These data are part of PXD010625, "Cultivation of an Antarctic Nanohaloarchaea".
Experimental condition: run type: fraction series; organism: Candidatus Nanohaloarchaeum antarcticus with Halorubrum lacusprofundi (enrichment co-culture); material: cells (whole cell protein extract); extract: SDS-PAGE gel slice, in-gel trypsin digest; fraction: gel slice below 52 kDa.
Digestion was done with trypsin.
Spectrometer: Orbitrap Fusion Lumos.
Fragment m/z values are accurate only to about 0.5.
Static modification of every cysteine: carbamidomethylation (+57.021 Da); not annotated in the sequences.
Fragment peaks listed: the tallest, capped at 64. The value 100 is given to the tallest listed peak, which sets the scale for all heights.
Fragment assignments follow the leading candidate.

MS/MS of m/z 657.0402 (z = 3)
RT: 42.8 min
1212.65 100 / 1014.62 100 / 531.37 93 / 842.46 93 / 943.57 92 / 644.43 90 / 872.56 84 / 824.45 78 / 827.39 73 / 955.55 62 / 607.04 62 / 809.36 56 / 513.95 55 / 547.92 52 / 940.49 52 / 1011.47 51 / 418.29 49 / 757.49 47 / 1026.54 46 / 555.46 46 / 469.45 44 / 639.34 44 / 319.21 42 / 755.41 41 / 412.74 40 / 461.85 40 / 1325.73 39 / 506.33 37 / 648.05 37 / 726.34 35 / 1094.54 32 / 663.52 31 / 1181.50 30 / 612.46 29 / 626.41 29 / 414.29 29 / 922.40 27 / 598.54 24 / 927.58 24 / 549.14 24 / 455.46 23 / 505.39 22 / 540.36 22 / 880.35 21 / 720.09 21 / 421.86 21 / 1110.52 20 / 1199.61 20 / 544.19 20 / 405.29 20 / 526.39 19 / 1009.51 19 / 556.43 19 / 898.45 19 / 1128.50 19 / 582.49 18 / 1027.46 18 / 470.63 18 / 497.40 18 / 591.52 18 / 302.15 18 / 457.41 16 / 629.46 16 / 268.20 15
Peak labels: 319.21 [y(3)], 418.29 [y(4)], 531.37 [y(5)], 644.43 [y(6)], 757.49 [y(7)], 872.56 [y(8)], 943.57 [y(9)], 1014.62 [y(10)], 626.41 [b(6)], 755.41 [b(7)], 842.46 [b(8)], 421.86 [b(8)^2], 955.55 [b(9)], 1026.54 [b(10)], 513.95 [b(10)^2], 1212.65 [b(12)], 607.04 [b(12)^2], 1325.73 [b(13)], 663.52 [b(13)^2], 720.09 [b(14)^2], 302.15 [y(3)-NH3], 824.45 [b(8)-H2O], 469.45 [b(9)-H2O^2], 1009.51 [b(10)-NH3], 540.36 [b(11)-H2O^2], 414.29 [a(4)], 555.46 [b(5) or y(11)-H2O^2], 1027.46 [b(10) M+1]
Match: RIN[+0.9840]GIAESIAADLILVGSR (fairly confident)
Elemental formula: C85H149N25O28
Calculated mass: 1968.1004 Da
Mass error: -0.8 ppm
Backbone bonds with an ion: 11 of 18
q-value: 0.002
Neutral mass: 1968.099 Da
Residues the ladder does not order: R1-A6, G17-R19